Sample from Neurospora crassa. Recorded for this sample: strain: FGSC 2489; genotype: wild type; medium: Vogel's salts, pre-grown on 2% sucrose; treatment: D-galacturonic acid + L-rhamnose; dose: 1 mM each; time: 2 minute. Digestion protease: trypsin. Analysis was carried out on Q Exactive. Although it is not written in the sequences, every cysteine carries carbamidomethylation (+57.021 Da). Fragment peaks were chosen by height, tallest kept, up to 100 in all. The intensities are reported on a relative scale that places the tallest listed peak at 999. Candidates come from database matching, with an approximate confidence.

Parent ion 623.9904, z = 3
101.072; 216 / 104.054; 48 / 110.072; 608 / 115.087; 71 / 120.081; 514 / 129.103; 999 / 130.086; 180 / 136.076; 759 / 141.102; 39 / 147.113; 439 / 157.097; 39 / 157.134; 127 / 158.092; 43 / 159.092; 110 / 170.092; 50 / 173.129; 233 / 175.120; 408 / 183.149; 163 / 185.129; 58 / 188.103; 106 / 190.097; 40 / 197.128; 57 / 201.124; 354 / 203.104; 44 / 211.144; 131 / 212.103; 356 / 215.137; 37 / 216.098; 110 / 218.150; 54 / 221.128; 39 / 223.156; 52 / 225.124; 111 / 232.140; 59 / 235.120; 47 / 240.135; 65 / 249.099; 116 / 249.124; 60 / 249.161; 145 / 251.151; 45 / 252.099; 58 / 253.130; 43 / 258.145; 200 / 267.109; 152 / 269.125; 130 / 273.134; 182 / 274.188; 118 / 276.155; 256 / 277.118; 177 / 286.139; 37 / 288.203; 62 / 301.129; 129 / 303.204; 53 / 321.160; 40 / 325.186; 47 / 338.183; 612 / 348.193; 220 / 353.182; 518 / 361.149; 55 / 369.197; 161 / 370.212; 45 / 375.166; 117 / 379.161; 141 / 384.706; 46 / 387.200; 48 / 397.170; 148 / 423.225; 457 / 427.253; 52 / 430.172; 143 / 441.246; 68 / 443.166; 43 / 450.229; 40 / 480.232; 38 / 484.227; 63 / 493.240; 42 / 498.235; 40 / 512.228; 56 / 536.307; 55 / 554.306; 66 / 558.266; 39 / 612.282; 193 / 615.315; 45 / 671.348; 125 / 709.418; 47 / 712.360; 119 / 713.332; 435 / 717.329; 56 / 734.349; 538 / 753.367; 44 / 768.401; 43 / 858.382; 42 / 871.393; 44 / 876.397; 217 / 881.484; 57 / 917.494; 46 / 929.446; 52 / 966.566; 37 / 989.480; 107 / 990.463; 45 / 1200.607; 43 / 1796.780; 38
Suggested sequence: LKEHYPILYTNEHGR
Reliability: secure, 99%
Runners-up: n/a
Formula: C85H128N24O24; Intensity explained: 26%; Bonds covered: 10 of 14; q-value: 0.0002; Source protein: Glycine cleavage system P protein (NCU02475, Q7SG89); Residues: 920-934; Taxon: Neurospora crassa; Observed mass: 1868.949 Da; Residues the ladder does not order: L1-Y5
Annotated peaks: 136.076 = imm Y | 110.072 = imm H | 713.332 = y6 | 175.120 = y1 | 876.397 = y7 | 612.282 = y5 | 369.197 = y3 | 430.172 = int EHY | 379.161 = int YTN | 671.348 = b5 | 989.480 = y8 | 441.246 = b7^2+ | 232.140 = y2 | 881.484 = b7 | 361.149 = int YTN-18 | 384.706 = b6^2+ | 768.401 = b6 | 158.092 = y1-17 | 858.382 = y7-18 | 498.235 = y4 | 558.266 = int KEHY | 480.232 = y4-18